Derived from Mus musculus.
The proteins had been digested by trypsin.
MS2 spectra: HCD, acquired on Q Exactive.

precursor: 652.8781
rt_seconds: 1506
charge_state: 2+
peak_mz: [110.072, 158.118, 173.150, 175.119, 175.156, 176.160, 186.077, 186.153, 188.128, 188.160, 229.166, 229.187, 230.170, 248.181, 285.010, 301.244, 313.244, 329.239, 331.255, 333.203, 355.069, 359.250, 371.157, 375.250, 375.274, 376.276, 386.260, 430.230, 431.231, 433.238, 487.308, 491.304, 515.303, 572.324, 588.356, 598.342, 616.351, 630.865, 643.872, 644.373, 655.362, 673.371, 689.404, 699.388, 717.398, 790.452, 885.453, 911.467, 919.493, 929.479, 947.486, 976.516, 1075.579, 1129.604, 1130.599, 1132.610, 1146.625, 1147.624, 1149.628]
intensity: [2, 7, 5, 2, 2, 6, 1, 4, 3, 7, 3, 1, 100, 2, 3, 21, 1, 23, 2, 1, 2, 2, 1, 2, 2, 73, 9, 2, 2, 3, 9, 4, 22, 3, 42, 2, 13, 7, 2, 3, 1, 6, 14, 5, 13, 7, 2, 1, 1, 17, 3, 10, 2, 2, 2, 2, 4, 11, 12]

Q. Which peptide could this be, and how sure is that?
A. (+229.16)-VGETTPDK(+229.16)
Estimated probability: 0.99

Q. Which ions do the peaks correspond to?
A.
376.276	y1
491.304	y2
588.356	y3
689.404	y4
790.452	y5
919.493	y6
976.516	y7
329.239	b1
386.260	b2
515.303	b3
616.351	b4
717.398	b5
929.479	b7
359.250	y1-17
598.342	b4-18
699.388	b5-18
911.467	b7-18
301.244	a1
487.308	a3
643.872	precursor-18^2
230.170	whole tag
644.373	precursor-18^2 isotope

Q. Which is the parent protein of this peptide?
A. NADH dehydrogenase [ubiquinone] flavoprotein 2, mitochondrial (Ndufv2, Q9D6J6), residues 159 to 166.

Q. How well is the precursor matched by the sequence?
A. m/z calculated: 652.8767. Resulting error: +2.1 ppm.